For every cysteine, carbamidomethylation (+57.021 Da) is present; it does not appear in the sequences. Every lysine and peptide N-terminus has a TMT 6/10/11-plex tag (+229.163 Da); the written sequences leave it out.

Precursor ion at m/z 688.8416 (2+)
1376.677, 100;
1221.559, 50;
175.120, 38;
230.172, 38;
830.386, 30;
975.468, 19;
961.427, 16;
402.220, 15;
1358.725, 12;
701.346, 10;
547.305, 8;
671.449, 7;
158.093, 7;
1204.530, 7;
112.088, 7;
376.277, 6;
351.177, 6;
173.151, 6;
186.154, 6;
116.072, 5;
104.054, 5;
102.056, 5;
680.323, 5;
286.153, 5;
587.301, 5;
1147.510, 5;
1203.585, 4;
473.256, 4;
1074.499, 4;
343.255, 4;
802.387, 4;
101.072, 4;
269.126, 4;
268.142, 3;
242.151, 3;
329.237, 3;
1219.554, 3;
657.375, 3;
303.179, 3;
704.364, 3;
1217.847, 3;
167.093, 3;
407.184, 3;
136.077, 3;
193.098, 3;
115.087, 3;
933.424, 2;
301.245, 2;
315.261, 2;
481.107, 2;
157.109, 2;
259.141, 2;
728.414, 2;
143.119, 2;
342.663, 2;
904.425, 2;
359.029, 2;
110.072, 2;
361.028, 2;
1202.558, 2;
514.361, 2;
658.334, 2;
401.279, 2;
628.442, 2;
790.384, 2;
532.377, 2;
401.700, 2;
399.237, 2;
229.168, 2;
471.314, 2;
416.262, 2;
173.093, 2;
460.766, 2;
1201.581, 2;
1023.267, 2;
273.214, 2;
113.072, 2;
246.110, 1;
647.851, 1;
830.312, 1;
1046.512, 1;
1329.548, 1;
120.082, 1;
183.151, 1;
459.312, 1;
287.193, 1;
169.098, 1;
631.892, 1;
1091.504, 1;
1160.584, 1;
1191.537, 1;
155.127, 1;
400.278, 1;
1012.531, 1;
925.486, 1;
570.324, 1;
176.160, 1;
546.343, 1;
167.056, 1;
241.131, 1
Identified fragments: 175.120 [y1], 303.179 [y2], 416.262 [y3], 547.305 [y4], 790.384 [y6], 904.425 [y7], 975.468 [y8], 287.193 [b1], 402.220 [b2], 473.256 [b3], 587.301 [b4], 701.346 [b5], 830.386 [b6], 961.427 [b7], 1074.499 [b8], 1202.558 [b9], 157.109 [y1-H2O], 158.093 [y1-NH3], 286.153 [y2-NH3], 399.237 [y3-NH3], 658.334 [y5-H2O], 802.387 [a6], 1046.512 [a8], 680.323 [p-NH3++], 1376.677 [p], 101.072 [imm. Q], 102.056 [imm. E], 104.054 [imm. M], 112.088 [imm. R-NH3], 230.172 [whole tag]
Hits:
1. GDANNEMLQR (confidence 99%)
Modifications: only the fixed ones
Error: -2.2 ppm
Share of listed intensity explained: 60%
Protein match: Threonine--tRNA ligase (thrS, Q0KBZ3)
Location: 207-216
Stretches of unproven order: none

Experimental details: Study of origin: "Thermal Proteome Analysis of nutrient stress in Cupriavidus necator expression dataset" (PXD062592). Sample from Cupriavidus necator H16. Cells lysed in urea or heated over a 30–100 °C gradient then lysed; tryptic digestion, TMT-10plex labelling for thermal profiling; nano-LC C18, 300 min gradient; Q Exactive positive mode, top-12 DDA HCD; MaxQuant search. Recorded for this sample: strain: H16; material: cells. Digested with trypsin. Measured on Q Exactive. Note that fragments of known charge are reported as if singly charged.